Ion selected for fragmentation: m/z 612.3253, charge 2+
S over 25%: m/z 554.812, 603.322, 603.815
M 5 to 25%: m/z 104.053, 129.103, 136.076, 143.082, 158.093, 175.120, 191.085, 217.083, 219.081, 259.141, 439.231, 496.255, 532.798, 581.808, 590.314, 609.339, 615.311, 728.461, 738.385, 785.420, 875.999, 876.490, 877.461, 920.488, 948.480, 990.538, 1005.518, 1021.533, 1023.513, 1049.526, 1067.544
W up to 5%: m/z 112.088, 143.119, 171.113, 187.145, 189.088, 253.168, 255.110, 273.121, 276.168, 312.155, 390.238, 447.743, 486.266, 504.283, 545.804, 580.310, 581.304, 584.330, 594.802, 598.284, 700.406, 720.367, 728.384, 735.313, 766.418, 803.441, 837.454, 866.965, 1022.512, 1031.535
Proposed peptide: DTIREIGYTR (secure, 99%)
Modified residues: none
Monoisotopic mass: 1222.6306 Da
Precursor error: +4.4 ppm
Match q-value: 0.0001
Source protein: S-adenosylmethionine synthase (metK, A0A8S0X6W3)
Organism: Acididesulfobacillus acetoxydans
Neutral mass: 1222.636 Da
Order not shown by the fragments: none
Fragment annotation: 175.120 y1, 276.168 y2, 439.231 y3, 496.255 y4, 609.339 y5, 738.385 y6, 447.743 y7++, 504.283 y8++, 554.812 y9++, 217.083 b2, 486.266 b4, 615.311 b5, 728.384 b6, 785.420 b7, 948.480 b8, 1049.526 b9, 158.093 y1-NH3, 259.141 y2-NH3, 720.367 y6-H2O, 877.461 y7-NH3, 990.538 y8-NH3, 545.804 y9-H2O++, 312.155 b3-H2O, 598.284 b5-NH3, 1031.535 b9-H2O, 189.088 a2, 700.406 a6, 920.488 a8, 1021.533 a9, 603.322 prec-H2O++, 603.815 prec-NH3++, 143.119 internal IG-CO, 171.113 internal IG, 112.088 immonium R-NH3, 136.076 immonium Y

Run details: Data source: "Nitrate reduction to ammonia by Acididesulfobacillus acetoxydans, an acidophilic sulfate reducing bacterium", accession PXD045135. Sample: Acididesulfobacillus acetoxydans. Sample conditions: strain: DSM 29876; material: cells; medium: anoxic basal medium with glycerol and yeast extract; time: mid-exponential phase; treatment: sulfate as electron acceptor (20 mM sulfate). The peptides result from digestion with trypsin. MS2 spectra: HCD, acquired on Orbitrap Exploris 480.